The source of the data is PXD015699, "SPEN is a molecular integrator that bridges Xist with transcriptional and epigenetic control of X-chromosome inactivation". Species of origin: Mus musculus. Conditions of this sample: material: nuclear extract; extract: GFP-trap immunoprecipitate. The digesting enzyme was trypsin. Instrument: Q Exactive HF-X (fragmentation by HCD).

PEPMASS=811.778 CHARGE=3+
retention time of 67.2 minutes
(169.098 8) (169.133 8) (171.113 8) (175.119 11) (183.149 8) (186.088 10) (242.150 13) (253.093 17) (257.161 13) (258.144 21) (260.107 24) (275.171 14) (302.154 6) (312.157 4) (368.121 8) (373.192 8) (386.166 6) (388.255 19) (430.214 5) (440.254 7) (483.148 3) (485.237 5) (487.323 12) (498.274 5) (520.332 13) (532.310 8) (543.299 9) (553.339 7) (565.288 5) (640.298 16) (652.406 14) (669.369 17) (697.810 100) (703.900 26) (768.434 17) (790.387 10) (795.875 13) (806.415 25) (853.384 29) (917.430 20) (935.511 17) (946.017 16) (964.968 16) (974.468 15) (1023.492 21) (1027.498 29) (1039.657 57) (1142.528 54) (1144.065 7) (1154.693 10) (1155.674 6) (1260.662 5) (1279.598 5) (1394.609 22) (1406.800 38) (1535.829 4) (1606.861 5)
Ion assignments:
- 532.310: y5
- 669.369: y6
- 768.434: y7
- 1406.800: y13
- 703.900: y13++
- 1535.829: y14
- 1606.861: y15
- 946.017: y18++
- 171.113: b2
- 302.154: b3
- 430.214: b4
- 543.299: b5
- 258.144: y5-NH3++
- 373.192: int. IMQ
- 386.166: int. GQAE
Best hit: GIMQLVGQAEPESVLLVHGEAKK
Estimated probability: 0.90
Other candidates: none in contention
Formula: C107H181N29O33S; Bond coverage: 10 of 22; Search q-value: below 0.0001; Taxon: Mus musculus; Neutral mass: 2432.312 Da; Order not fixed by the main ion series: G1-I2, V6-Q8, P11-L16, G19-K23